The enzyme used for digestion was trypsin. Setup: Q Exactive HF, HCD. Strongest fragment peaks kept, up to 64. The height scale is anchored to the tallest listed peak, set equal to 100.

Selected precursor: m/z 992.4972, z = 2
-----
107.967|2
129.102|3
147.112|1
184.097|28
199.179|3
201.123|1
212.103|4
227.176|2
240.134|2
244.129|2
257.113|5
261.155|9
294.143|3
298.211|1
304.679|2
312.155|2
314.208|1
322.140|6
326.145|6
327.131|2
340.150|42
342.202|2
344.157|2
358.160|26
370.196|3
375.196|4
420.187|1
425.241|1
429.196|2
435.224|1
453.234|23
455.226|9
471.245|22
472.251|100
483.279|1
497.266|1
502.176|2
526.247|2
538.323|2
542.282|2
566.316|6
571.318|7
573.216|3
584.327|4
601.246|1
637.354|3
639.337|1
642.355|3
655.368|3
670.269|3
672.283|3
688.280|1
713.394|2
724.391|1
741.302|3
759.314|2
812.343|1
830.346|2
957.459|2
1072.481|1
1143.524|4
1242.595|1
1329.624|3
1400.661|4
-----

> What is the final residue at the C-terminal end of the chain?
K, lysine.

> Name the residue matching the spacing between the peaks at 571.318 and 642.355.
That is a gap of 71.037, so it matches alanine (A) (residue mass 71.037).

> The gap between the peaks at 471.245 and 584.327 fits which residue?
Gap: 113.082 | Match: leucine or isoleucine (L/I) | Residue mass: 113.084

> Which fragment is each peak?
y1 (147.112) | y2 (261.155) | y3 (375.196) | y4 (472.251) | y5 (571.318) | y6 (642.355) | y7 (713.394) | y9 (957.459) | y10 (1072.481) | y11 (1143.524) | y12 (1242.595) | y13 (1329.624) | y14 (1400.661) | b2 (358.160) | b3 (471.245) | b4 (584.327) | b5 (655.368) | y1-H2O (129.102) | y2-NH3 (244.129) | y4-NH3 (455.226) | b2-H2O (340.150) | b3-H2O (453.234) | b4-H2O (566.316) | b5-H2O (637.354) | b6-H2O (724.391) | LI-CO internal (199.179) | PN internal (212.103) | LI internal (227.176) | LIA internal (298.211) | K[+100.0160]L-CO internal (314.208) | PNN internal (326.145) | K[+100.0160]L internal (342.202)

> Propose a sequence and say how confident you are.
- EK[+100.0160]LIASVADDEAAVPNNK	99%

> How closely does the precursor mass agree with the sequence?
Computed m/z 992.4971, giving +0.1 ppm error.

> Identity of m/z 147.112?
For m/z 147.112, the assignment is y1: the last residue (K), charge 1+.

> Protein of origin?
L-lactate dehydrogenase B chain (Ldhb, P16125), residues 6 to 23.

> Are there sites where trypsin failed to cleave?
It has none.